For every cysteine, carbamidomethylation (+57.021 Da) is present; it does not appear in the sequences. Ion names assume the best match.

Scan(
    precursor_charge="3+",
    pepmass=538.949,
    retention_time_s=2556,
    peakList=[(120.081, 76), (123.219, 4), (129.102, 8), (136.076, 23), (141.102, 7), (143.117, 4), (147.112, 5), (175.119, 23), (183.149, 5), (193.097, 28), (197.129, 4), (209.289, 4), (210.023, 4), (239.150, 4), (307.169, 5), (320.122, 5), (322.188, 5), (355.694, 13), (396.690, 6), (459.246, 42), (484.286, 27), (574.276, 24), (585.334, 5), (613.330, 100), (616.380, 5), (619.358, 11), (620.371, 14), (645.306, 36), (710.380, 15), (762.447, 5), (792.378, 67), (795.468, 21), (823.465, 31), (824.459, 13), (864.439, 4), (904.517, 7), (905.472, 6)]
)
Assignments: 175.119 [y(1)] | 322.188 [y(2)] | 459.246 [y(3)] | 574.276 [y(4)] | 645.306 [y(5)] | 792.378 [y(6)] | 396.690 [y(6)++] | 484.286 [b(4)] | 613.330 [b(5)] | 307.169 [b(5)++] | 710.380 [b(6)] | 355.694 [b(6)++] | 823.465 [b(7)] | 239.150 [b(2)-NH3] | 120.081 [b(2)-NH3++] | 585.334 [a(5)] | 795.468 [a(7)]
ID: VRLDEPIFADHFR (99%)
Modified residues: none
Theoretical neutral mass: 1613.8314 Da
Intensity explained: 75%

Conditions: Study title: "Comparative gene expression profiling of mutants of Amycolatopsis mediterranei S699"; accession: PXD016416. Species of origin: Amycolatopsis mediterranei S699. Proteins were subjected to digestion with trypsin. Run on Q Exactive.